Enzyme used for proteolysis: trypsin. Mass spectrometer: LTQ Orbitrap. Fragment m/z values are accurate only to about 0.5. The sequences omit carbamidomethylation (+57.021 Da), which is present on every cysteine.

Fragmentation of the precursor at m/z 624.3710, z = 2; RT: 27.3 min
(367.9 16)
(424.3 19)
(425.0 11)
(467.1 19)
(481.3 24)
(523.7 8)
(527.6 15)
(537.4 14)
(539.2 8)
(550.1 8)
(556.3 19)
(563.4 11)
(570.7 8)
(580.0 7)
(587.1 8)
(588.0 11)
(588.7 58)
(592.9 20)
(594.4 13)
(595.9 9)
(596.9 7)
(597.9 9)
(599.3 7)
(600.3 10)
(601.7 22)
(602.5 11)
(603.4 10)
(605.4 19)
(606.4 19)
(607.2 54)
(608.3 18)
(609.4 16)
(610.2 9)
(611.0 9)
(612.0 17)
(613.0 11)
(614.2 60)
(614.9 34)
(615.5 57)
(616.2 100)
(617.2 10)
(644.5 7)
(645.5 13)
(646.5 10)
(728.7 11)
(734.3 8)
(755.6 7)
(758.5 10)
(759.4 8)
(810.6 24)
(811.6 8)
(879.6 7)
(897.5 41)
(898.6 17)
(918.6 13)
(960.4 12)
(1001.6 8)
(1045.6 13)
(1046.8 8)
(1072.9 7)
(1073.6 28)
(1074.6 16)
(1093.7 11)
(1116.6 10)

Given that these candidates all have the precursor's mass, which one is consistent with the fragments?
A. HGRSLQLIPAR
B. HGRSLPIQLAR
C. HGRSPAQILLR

Which one? C, HGRSPAQILLR. The b and y ions that match come to 6 for A, 7 for B and 11 for C.

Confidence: 99%
Identified fragments: 810.6 = y7; 897.5 = y8; 527.6 = y9^2; 734.3 = b7; 960.4 = b9; 1073.6 = b10; 879.6 = y8-18; 1093.7 = y10-17; 615.5 = prec-18^2; 811.6 = y7 13C; 898.6 = y8 13C; 1074.6 = b10 13C